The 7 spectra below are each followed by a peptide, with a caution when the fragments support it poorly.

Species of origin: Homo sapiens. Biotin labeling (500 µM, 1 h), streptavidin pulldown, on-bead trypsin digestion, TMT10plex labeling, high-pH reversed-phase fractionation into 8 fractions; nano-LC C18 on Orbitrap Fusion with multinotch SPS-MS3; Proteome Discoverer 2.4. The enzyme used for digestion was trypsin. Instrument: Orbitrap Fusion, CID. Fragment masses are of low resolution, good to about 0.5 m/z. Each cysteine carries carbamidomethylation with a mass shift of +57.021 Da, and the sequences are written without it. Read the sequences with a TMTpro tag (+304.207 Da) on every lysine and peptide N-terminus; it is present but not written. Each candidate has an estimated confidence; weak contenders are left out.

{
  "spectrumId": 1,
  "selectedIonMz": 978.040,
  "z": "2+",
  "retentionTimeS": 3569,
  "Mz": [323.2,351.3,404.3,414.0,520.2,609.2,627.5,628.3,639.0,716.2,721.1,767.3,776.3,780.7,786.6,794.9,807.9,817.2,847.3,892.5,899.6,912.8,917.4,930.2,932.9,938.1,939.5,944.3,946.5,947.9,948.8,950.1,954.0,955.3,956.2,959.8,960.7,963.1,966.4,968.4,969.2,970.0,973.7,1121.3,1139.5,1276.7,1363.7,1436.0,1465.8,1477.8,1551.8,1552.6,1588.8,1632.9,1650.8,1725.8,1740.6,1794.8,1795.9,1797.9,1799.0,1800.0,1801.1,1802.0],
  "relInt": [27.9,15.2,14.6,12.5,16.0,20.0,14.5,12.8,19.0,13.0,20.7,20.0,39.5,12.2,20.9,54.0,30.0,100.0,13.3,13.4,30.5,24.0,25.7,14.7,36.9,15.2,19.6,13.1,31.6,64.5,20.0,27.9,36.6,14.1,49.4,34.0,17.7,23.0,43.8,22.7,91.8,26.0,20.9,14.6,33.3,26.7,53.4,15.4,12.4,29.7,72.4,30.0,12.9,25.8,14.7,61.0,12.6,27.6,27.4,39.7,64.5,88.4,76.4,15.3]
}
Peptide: none found
Measured neutral mass: 1954.065 Da

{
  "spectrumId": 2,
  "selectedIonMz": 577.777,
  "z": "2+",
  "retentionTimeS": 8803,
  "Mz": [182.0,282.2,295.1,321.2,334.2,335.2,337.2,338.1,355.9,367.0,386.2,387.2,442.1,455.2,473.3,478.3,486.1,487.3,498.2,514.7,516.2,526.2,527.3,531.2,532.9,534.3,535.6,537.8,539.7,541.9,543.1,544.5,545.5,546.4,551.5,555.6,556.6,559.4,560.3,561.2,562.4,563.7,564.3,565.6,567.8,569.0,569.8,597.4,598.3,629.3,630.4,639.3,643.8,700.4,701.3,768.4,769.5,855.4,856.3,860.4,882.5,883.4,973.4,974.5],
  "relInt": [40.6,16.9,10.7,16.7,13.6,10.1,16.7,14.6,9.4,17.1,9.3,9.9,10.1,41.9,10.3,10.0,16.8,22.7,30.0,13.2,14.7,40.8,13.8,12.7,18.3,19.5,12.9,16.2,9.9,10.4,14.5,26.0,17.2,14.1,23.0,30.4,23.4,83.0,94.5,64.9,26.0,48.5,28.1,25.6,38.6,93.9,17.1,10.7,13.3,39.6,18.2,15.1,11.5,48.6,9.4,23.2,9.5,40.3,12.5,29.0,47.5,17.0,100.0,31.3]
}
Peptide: no peptide assigned
Measured neutral mass: 1153.539 Da

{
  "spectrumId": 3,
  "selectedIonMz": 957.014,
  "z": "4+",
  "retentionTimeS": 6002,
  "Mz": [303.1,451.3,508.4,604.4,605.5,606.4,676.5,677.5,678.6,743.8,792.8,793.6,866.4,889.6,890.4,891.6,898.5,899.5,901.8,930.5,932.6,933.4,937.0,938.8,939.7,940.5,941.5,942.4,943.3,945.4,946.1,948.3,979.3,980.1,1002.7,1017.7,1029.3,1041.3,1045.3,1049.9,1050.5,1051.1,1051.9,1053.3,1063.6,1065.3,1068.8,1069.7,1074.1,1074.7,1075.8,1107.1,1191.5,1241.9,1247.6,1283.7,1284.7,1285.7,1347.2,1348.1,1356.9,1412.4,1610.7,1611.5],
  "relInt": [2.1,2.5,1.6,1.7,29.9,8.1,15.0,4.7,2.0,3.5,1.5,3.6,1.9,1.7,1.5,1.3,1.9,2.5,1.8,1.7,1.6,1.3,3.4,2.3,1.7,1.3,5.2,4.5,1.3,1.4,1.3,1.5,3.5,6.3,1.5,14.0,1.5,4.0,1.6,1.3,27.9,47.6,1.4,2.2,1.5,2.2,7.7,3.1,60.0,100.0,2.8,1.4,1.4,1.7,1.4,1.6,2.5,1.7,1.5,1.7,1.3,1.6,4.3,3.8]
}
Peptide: no peptide assigned
Measured neutral mass: 3824.027 Da

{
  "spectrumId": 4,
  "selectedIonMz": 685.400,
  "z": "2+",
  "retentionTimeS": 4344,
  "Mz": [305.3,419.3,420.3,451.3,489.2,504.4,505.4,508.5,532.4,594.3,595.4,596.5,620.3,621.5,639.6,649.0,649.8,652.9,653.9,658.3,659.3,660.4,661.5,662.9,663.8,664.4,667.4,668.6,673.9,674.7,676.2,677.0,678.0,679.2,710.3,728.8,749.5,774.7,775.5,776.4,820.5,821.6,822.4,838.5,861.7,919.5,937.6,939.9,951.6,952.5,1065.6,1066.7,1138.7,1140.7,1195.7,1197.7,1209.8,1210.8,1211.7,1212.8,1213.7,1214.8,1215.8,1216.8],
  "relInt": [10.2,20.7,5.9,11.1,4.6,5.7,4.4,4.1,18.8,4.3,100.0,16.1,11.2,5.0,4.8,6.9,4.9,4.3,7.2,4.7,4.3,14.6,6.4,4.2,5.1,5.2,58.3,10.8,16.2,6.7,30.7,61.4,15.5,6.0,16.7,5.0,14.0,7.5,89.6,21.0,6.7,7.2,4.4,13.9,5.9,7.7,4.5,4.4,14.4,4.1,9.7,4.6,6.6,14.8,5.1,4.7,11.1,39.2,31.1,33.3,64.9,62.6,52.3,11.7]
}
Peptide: NIQDGSK
How sure: 0.65
Measured neutral mass: 1368.785 Da
Fragment annotation:
* 595.4 = y3+
* 775.5 = b4+
* 676.2 = parent-H2O++
* 776.4 = b4+ 13C
* 419.3 = b1+
* 532.4 = b2+
* 596.5 = y3+ 13C
* 660.4 = b3+
* 951.6 = y6+
* 838.5 = y5+
* 451.3 = y1+
* 919.5 = b6+
* 820.5 = y5-H2O+
* 661.5 = b3+ 13C
* 420.3 = b1+ 13C
* 504.4 = a2+
* 952.5 = y6+ 13C

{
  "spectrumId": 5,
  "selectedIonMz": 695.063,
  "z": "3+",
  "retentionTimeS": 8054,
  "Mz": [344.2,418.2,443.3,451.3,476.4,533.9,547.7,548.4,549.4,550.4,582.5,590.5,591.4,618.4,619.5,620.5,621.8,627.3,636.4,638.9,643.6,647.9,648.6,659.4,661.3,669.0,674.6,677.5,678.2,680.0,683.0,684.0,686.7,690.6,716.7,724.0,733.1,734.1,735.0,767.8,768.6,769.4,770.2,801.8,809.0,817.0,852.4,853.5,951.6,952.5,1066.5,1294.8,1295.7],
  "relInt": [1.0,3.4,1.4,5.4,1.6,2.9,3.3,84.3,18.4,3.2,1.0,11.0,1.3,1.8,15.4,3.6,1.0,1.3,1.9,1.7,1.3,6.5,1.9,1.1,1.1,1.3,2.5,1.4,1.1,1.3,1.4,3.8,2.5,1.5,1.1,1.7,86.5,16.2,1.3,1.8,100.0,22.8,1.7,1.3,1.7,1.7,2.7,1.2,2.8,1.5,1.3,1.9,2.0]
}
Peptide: unknown
Measured neutral mass: 2082.167 Da

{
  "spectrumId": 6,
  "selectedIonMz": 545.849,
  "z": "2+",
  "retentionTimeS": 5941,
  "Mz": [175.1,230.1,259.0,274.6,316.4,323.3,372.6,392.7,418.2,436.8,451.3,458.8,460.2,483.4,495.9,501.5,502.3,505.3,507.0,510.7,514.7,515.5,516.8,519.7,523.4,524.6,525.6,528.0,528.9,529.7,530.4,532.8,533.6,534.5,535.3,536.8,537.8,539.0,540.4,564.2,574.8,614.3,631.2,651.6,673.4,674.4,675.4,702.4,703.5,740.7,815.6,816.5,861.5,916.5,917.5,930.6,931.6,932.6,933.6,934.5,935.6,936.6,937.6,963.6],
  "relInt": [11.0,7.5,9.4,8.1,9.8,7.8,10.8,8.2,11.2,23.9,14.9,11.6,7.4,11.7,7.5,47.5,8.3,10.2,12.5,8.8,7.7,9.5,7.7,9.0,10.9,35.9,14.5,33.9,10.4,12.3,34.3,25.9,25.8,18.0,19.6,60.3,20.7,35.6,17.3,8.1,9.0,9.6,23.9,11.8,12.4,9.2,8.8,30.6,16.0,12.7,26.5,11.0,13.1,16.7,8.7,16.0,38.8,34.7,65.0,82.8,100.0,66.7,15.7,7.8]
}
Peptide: LNVALTR
How sure: 0.65
Measured neutral mass: 1089.683 Da
Fragment annotation:
* 536.8 = parent-H2O++
* 702.4 = b4+
* 815.6 = b5+
* 631.2 = b3+
* 916.5 = b6+
* 703.5 = b4+ 13C
* 673.4 = y6+
* 418.2 = b1+
* 175.1 = y1+
* 816.5 = b5+ 13C
* 614.3 = b3-NH3+
* 259.0 = y2-NH3+
* 917.5 = b6+ 13C
* 460.2 = y4+

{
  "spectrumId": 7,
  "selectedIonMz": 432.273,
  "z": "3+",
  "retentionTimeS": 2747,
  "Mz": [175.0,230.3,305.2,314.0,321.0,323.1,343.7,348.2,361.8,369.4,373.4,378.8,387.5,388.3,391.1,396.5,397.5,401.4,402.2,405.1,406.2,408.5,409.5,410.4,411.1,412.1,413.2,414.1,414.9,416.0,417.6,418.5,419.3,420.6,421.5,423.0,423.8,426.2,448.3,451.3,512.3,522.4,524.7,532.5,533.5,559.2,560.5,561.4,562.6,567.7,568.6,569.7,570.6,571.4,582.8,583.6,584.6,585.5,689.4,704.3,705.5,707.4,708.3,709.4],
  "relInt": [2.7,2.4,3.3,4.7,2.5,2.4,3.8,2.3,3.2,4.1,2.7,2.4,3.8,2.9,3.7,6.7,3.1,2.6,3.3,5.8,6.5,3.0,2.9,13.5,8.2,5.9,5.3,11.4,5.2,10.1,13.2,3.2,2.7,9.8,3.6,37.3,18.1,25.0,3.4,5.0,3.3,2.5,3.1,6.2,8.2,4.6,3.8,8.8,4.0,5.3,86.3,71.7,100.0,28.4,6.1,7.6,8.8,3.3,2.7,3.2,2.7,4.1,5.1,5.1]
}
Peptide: RPAGSAK
How sure: 0.45
Measured neutral mass: 1293.797 Da
Fragment annotation:
* 423.0 = b6++
* 417.6 = y6++
* 414.1 = b6-H2O++ or b6-NH3++
* 451.3 = y1+
* 522.4 = y2+